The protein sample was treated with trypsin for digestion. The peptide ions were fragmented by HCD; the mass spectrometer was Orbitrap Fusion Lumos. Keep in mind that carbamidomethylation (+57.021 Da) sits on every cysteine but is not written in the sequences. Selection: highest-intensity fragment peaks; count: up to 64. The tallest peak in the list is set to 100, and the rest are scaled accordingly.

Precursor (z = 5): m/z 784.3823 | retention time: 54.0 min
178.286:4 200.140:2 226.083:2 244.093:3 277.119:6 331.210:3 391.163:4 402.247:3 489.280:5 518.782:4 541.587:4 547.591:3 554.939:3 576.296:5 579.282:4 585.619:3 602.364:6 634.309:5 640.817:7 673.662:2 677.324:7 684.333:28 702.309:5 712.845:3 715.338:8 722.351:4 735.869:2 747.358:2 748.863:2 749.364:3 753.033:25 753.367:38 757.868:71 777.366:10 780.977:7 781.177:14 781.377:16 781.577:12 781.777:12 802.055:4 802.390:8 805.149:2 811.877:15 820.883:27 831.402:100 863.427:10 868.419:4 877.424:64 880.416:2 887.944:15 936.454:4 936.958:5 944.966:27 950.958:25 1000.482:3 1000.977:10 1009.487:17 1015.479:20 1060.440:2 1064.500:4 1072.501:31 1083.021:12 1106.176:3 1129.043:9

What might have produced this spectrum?
MMRPGEPPTREAAESLFENLFFSEDRYDLSAVGR
Reliability: 99%

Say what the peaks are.
* 226.083 = internal EN-H2O
* 244.093 = internal EN
* 277.119 = internal FE
* 331.210 = y3
* 391.163 = internal FEN
* 402.247 = y4
* 489.280 = y5
* 518.782 = y9 2+
* 547.591 = b15 3+
* 576.296 = y10 2+
* 579.282 = internal PGEPPT
* 602.364 = y6
* 634.309 = b17 3+
* 640.817 = y11 2+
* 677.324 = b12 2+
* 684.333 = y12 2+
* 702.309 = b6
* 712.845 = b13 2+
* 715.338 = b19 3+
* 722.351 = y18 3+
* 748.863 = y13-H2O 2+
* 749.364 = y13-H2O 2+ iso1
* 753.033 = b20 3+
* 753.367 = b20 3+ iso1
* 757.868 = y13 2+
* 777.366 = b14 2+
* 780.977 = precursor-NH3 5+
* 781.177 = precursor-NH3 5+ iso1
* 781.377 = precursor-NH3 5+ iso2
* 781.577 = precursor-NH3 5+ iso3
* 802.055 = b21 3+
* 802.390 = b21 3+ iso1
* 811.877 = b15-H2O 2+
* 820.883 = b15 2+
* 831.402 = y14 2+
* 863.427 = y8-NH3
* 868.419 = b16-H2O 2+
* 877.424 = b16 2+
* 887.944 = y15 2+
* 936.454 = y16-NH3 2+
* 936.958 = y16-NH3 2+ iso1
* 944.966 = y16 2+
* 950.958 = b17 2+
* 1000.482 = y17-H2O 2+
* 1000.977 = y17-NH3 2+
* 1009.487 = y17 2+
* 1015.479 = b18 2+
* 1072.501 = b19 2+
* 1083.021 = y18 2+
* 1106.176 = b28 3+
* 1129.043 = b20 2+

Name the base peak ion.
m/z 831.402 represents y14 2+, namely the last 14 residues (FFSEDRYDLSAVGR), charge 2+.

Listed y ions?
y3, y4, y5, y6, y9, y10, y11, y12, y13, y14, y15, y16, y17 and y18.

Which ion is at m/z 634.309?
Ion b17 3+ is the peak at m/z 634.309: the first 17 residues (MMRPGEPPTREAAESLF), charge 3+.